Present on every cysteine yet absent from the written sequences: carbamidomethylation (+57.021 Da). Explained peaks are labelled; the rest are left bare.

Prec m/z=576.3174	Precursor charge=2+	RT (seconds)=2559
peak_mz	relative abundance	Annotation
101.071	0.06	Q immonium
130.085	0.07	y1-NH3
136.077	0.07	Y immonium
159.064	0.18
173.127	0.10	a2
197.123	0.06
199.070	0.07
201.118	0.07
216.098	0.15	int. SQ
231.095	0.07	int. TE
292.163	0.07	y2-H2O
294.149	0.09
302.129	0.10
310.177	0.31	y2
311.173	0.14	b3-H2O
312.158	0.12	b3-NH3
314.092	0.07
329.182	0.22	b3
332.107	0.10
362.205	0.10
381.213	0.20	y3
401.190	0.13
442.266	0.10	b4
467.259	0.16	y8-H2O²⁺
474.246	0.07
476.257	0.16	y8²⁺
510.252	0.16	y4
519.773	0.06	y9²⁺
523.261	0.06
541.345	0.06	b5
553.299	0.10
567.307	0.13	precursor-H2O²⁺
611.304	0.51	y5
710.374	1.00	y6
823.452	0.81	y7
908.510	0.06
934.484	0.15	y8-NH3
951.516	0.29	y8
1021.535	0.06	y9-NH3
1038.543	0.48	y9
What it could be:
#1 LSQLVTEAYK (high, 99%)
PTMs: none
Chemical formula: C52H86N12O17
Intensity explained: 82%
Backbone bonds with an ion: 8 of 9
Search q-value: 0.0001
Organism: Arabidopsis thaliana

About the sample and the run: Sample species: Arabidopsis thaliana. Peptides were produced with trypsin as the protease. Acquired on TripleTOF 5600.